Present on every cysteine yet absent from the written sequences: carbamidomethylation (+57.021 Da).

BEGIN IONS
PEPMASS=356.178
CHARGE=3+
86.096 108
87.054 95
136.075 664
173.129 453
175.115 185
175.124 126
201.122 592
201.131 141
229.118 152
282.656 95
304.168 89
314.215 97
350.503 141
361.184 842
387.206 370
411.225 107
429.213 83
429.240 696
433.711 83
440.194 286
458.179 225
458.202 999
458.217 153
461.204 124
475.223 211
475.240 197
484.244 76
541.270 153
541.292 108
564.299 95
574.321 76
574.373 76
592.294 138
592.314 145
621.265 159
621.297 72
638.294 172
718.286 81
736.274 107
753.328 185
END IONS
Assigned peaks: y2 at 304.168 | y3 at 361.184 | y4 at 475.223 | y5 at 638.294 | y6 at 753.328 | y7++ at 433.711 | b2 at 201.122 | b3 at 314.215 | b4 at 429.240 | b5 at 592.294 | y4-NH3 at 458.202 | y5-NH3 at 621.265 | b4-H2O at 411.225 | a2 at 173.129 | precursor-NH3+++ at 350.503 | internal ID at 229.118 | immonium L/I at 86.096 | immonium Y at 136.075
Proposed sequence: TVIDYNGER
Match confidence: very high
Modifications: none | Calculated mass: 1065.5091 Da | Explained intensity: 66% | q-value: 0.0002 | Species: Homo sapiens | Neutral mass: 1065.512 Da

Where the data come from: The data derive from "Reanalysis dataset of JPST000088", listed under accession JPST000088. The sample was taken from Homo sapiens. The proteins were cleaved with trypsin. These spectra were measured on TripleTOF 5600.